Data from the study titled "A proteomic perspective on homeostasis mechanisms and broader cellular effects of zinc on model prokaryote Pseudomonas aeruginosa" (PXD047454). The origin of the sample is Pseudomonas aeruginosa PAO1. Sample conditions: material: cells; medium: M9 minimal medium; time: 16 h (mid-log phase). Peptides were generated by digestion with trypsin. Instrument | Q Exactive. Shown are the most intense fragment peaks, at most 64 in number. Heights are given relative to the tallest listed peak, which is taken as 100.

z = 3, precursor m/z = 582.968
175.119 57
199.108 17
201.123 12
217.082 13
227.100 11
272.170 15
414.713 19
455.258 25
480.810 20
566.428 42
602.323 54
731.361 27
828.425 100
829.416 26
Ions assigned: {"175.119": "y1 +R", "602.323": "y5", "731.361": "y6 +E", "828.425": "y7 +P", "414.713": "y7^2+", "217.082": "b2 +DT", "199.108": "PE-28 internal", "201.123": "SL internal", "227.100": "PE internal"}
Best hit: DTFSLIELPEANLER (probable, 90%)
Molecular formula: C77H123N19O27
Calculated mass: 1745.8836 Da
Share of listed intensity explained: 71%
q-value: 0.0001
Source protein: ATP-dependent RNA helicase DeaD (deaD, Q9I003)
Residues: 530-544
Organism: Pseudomonas aeruginosa
Residues the ladder does not order: D1-T2, F3-L8, A11-E14